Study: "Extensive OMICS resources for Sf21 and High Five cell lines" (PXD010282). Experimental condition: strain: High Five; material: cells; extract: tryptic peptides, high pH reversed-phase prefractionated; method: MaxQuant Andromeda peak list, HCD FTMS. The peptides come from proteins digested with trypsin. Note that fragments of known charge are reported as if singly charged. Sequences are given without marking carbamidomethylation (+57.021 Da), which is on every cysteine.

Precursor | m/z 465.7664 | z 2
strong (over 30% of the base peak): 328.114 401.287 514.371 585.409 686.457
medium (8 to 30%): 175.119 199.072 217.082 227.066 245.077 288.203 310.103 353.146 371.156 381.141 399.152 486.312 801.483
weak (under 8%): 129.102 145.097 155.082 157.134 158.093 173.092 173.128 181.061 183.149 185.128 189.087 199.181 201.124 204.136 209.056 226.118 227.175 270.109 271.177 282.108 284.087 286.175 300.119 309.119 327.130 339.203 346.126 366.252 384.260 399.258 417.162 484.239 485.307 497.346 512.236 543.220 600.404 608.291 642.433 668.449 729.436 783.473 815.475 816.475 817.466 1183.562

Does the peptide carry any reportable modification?
Negative.

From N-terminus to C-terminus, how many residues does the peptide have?
8 residues.

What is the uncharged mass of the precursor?
Computed: 929.518 Da. Method: (m/z − 1.00728) × 2.

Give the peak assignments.
  401.29 y3
  514.37 y4
  585.41 y5
  686.46 y6
  328.11 b3-H2O
  288.20 y2
  175.12 y1
  399.15 b4-H2O
  801.48 y7
  227.07 b2-H2O
  245.08 b2
  217.08 a2
  271.18 y2-NH3
  384.26 y3-NH3
  173.09 TA internal
  145.10 TA-CO internal
  783.47 y7-H2O
  227.18 IL internal
  199.18 IL-CO internal
  512.24 b5-H2O
  155.08 TA-H2O internal
  346.13 b3
  157.13 AI-CO internal
  286.18 TAI internal
  399.26 TAIL internal
  158.09 y1-NH3
  185.13 AI internal
  497.35 y4-NH3
  417.16 b4
  668.45 y6-H2O

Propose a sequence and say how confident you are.
EDTAILLR
Confidence in the match: 0.99

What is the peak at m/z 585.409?
It is y5 at m/z 585.409: the last 5 residues (AILLR), charge 1+.

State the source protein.
SUMO-activating enzyme subunit 1 (LOC113503216, A0A7E5WKQ0, Trichoplusia ni), residues 258 to 265.

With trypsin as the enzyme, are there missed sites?
Zero.